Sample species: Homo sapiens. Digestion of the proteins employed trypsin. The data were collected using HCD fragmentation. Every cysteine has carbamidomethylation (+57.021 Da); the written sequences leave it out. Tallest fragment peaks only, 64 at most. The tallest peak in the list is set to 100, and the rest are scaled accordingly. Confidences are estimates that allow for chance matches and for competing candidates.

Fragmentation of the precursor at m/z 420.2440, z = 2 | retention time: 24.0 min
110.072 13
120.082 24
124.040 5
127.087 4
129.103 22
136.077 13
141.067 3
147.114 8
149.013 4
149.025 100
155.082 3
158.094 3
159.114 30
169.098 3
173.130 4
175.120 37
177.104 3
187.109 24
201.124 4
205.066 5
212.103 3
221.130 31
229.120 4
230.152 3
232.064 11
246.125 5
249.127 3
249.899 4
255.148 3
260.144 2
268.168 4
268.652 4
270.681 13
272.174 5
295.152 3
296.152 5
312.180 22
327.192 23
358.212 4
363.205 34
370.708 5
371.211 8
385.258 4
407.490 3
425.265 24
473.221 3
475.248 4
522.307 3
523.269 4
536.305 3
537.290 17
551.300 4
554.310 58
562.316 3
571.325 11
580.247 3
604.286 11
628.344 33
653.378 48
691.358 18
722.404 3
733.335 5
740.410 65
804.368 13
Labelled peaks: [(175.12, "y1"), (312.18, "y2"), (425.27, "y3"), (554.31, "y4"), (653.38, "y5"), (327.19, "y5^2+"), (740.41, "y6"), (370.71, "y6^2+"), (187.11, "b2"), (158.09, "y1-NH3"), (295.15, "y2-NH3"), (268.65, "y4-H2O^2+"), (722.40, "y6-H2O"), (169.10, "b2-H2O"), (268.17, "b3-H2O"), (159.11, "a2"), (201.12, "internal VE-CO"), (229.12, "internal VE"), (110.07, "Imm-H")]
Assignment: VSVELHR, almost certain, 99%
Mods: none; Protein's organism: Homo sapiens; Observed mass: 838.473 Da